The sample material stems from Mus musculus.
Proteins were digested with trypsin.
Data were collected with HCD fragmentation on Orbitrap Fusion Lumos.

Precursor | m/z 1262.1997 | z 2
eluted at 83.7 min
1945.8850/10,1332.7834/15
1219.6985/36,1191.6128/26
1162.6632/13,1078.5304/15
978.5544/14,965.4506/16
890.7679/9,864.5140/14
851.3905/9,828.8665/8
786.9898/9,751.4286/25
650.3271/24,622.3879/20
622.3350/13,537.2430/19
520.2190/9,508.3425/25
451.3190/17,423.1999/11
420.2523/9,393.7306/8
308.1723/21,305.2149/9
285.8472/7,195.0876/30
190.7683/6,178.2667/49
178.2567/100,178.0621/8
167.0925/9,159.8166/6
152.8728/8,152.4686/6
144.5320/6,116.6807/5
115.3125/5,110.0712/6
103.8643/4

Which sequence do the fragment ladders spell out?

The precursor ion at m/z 1262.1997 carries charge 2+, so its neutral mass is 2522.385 Da.

The y ions, taken from the C-terminus, build up from water plus a proton (19.018):
y1 451.3190: +432.3012 = K(+304.21)
y2 508.3425: +57.0235 = G
y3 622.3879: +114.0454 = N
y4 751.4286: +129.0407 = E
y5 864.5140: +113.0854 = L/I
y6 978.5544: +114.0404 = N
y ion 1219.6985: +241.1441 = a gap that fits L/I + Q (order open)
y ion 1332.7834: +113.0849 = L/I
Between the last y ion and the whole peptide (MH+): 1190.61 = an open gap

b ladder (N-terminus first), start = proton (1.007):
b2 195.0876: +194.0803 = a gap that fits G + H (order open)
b3 308.1723: +113.0847 = L/I
b4 423.1999: +115.0276 = D
b5 537.2430: +114.0431 = N
b6 650.3271: +113.0841 = L/I
b ion 965.4506: +315.1235 = a gap that fits E + W (order open)
b ion 1078.5304: +113.0798 = L/I
b ion 1191.6128: +113.0824 = L/I

These singly charged ions give only part of the sequence: [194.0803]LDNL[315.1235]LLL[241.1441]NLENGK[TMTpro]. I and L are not distinguished.

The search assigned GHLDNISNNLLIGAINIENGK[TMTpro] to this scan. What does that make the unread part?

GH weighs 194.080, for the gap of 194.0803.
SNN weighs 315.118, for the gap of 315.1235.
GAI weighs 241.143, for the gap of 241.1441.
The peptide's calculated mass is 2522.378 Da.

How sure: very strong, 99%
Labelled peaks: 110.0712 = imm. H, 167.0925 = a2, 195.0876 = b2, 305.2149 = tag ion, 308.1723 = b3, 423.1999 = b4, 451.3190 = y1, 508.3425 = y2, 520.2190 = b5-NH3, 537.2430 = b5, 622.3350 = a6, 622.3879 = y3, 650.3271 = b6, 751.4286 = y4, 864.5140 = y5, 965.4506 = b9, 978.5544 = y6, 1078.5304 = b10, 1191.6128 = b11, 1219.6985 = y9, 1332.7834 = y10